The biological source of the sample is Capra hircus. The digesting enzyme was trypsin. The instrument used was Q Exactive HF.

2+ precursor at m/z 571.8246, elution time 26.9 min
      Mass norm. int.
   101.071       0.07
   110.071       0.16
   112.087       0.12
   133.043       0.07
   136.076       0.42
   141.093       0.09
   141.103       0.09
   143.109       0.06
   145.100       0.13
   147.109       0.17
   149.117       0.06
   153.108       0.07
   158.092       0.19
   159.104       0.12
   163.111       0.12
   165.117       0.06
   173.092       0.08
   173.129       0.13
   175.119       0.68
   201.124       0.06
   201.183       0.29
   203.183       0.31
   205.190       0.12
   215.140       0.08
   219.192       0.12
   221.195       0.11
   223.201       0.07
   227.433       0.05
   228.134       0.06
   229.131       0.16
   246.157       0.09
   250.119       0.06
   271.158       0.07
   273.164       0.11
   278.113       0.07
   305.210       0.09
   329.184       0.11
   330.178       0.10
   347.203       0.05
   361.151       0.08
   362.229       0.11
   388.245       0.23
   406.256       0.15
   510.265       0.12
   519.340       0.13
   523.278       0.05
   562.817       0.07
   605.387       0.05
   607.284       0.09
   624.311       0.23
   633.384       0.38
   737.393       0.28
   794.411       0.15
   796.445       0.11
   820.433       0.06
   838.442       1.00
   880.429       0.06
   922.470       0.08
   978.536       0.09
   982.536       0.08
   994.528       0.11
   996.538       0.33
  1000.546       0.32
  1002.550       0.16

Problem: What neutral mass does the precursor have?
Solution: Multiplying (m/z − 1.00728) by 2 gives a neutral mass of 1141.635 Da.

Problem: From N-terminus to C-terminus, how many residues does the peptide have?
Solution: The peptide has 7 residues.

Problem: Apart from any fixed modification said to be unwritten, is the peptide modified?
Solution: Yes, an iTRAQ 8-plex tag on the N-terminus.

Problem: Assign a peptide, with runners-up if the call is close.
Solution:
- [+304.2054]-TLNYTAR (prob. 0.99)

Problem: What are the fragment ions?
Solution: 175.119: y1, 136.076: imm. Y, 633.384: b3, 737.393: y6, 624.311: y5, 158.092: y1-17, 229.131: y2-17, 406.256: b1, 519.340: b2, 112.087: imm. R-17, 510.265: y4, 796.445: b4, 330.178: y3-17, 305.210: cleaved tag, 246.157: y2, 607.284: y5-17, 562.817: precursor-18^2, 347.203: y3, 605.387: a3

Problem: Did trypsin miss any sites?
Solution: No.

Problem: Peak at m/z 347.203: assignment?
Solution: The peak at m/z 347.203 comes from y3, that is, the last 3 residues (TAR), charge 1+.